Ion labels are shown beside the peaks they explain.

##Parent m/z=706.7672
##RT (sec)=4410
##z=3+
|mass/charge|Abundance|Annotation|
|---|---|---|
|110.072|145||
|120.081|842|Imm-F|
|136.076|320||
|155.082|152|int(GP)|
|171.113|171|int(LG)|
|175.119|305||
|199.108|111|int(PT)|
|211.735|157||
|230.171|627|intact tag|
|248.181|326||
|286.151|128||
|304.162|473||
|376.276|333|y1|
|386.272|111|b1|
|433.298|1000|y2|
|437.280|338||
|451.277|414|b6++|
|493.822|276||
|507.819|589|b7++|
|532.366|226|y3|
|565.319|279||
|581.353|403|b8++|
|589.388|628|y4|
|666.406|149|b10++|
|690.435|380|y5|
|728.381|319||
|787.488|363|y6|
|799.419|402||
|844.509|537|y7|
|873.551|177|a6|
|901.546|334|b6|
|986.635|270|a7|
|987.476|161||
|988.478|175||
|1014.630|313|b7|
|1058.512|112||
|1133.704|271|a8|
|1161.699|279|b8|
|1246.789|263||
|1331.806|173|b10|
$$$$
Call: (tmt)-RPIASFIFLGPTGVGK(tmt)
Confidence: 99%
Mods: a TMT 6/10/11-plex tag on the N-terminus and a TMT 6/10/11-plex tag on K16; Elemental formula: C95[13C]8H166N22[15N]2O23; Monoisotopic mass: 2117.2767 Da; Error: +1.5 ppm; Neutral mass: 2117.280 Da; Residues whose order the peaks leave open: P2-F6

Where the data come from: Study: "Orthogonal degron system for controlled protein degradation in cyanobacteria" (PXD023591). The specimen is from Synechococcus elongatus PCC 7942 = FACHB-805. Recorded for this sample: strain: PCC 7942; method: TMT labelling, nanoLC-MS/MS Q Exactive HF-X, HCD DDA; mixed conditions: uninduced, 2 h induced, 4 h induced degron system (3 replicates each). Proteins were proteolysed with trypsin.